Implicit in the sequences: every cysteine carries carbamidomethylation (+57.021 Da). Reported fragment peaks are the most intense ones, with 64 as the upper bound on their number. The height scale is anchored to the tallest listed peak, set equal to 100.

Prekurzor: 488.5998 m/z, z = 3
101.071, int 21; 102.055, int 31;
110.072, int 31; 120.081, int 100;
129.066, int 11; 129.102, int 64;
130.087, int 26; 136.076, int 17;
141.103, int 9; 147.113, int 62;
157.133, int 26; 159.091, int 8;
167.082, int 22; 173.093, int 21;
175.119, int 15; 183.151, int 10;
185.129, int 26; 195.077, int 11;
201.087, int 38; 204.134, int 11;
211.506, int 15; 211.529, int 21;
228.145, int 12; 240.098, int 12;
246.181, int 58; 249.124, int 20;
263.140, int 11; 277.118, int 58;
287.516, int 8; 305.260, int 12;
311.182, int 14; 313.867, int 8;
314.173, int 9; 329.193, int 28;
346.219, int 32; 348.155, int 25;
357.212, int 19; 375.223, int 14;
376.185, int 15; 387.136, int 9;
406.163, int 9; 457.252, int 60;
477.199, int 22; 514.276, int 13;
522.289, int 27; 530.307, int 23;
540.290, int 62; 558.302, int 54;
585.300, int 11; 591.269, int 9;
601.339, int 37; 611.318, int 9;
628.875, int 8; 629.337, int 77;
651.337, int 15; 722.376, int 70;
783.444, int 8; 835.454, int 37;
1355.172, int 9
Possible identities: {"RATQTAIAEFEVK": "firm"}
Modified residues: none; Formula: C64H106N18O21; Precursor mass error: -0.3 ppm; Intensity explained: 78%; Protein match: Large ribosomal subunit protein bL9 (rplI, Q0K9E8); Location: 38-50; Precursor neutral mass: 1462.778 Da; Residues whose order the peaks leave open: R1-A2
Assigned peaks: 101.071 Imm-Q; 102.055 Imm-E; 120.081 Imm-F; 129.102 y1-H2O; 130.087 y1-NH3; 147.113 y1; 157.133 internal AI-CO; 173.093 internal AT; 185.129 internal AI; 201.087 internal AE; 228.145 b2; 246.181 y2; 249.124 internal EF-CO; 277.118 internal EF; 311.182 b3-H2O; 314.173 internal IAE; 329.193 b3; 348.155 internal AEF; 357.212 y3-H2O; 375.223 y3; 376.185 internal FEV; 406.163 internal EFE; 457.252 b4; 477.199 internal AEFE; 522.289 y4; 530.307 a5; 540.290 b5-H2O; 558.302 b5; 601.339 a6; 611.318 b6-H2O; 629.337 b6; 651.337 y5; 722.376 y6; 835.454 y7

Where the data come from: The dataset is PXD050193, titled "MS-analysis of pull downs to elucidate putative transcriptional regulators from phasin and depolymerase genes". The sample was sourced from Cupriavidus necator H16. Sample details: strain: Re2058/pCB113 (derived from H16); material: promoter pull-down eluate from crude protein extract; medium: mineral salts medium with canola oil and urea; treatment: promoter DNA pull-down. The proteins had been digested by trypsin. The data come from Q Exactive HF. The peak lists were processed by MaxQuant, which moves fragments of known charge to their 1+ m/z.